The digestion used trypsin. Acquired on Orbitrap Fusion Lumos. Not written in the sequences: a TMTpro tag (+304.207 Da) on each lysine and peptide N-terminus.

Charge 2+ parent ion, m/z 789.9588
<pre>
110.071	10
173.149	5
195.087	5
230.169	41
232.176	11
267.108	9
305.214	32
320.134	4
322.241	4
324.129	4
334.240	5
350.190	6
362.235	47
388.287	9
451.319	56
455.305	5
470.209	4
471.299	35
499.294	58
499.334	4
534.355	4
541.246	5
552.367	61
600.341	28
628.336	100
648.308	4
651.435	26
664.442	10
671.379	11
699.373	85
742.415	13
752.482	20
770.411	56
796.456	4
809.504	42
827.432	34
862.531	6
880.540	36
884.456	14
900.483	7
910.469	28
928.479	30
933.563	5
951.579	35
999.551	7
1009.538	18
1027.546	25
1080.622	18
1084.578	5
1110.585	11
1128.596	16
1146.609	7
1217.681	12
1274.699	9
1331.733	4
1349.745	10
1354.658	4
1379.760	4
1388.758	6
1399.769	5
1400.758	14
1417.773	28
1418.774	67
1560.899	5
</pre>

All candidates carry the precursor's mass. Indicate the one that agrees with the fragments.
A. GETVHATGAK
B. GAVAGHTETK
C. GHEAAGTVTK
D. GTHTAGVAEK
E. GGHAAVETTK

GHEAAGTVTK (C). b and y ions with a match: 4 for A, 6 for B, 18 for C, 6 for D and 6 for E.

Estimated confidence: near certain, 99%
Matched peaks: 110.07: H immonium, 267.11: internal HE, 305.21: intact tag, 334.24: a1+, 362.24: b1+, 451.32: y1+, 471.30: a2+, 499.29: b2+, 534.36: y2-H2O+, 552.37: y2+, 600.34: a3+, 628.34: b3+, 651.44: y3+, 671.38: a4+, 699.37: b4+, 742.42: a5+, 752.48: y4+, 770.41: b5+, 809.50: y5+, 827.43: b6+, 862.53: y6-H2O+, 880.54: y6+, 900.48: a7+, 910.47: b7-H2O+, 928.48: b7+, 933.56: y7-H2O+, 951.58: y7+, 999.55: a8+, 1009.54: b8-H2O+, 1027.55: b8+, 1080.62: y8+, 1110.59: b9-H2O+, 1128.60: b9+, 1217.68: y9+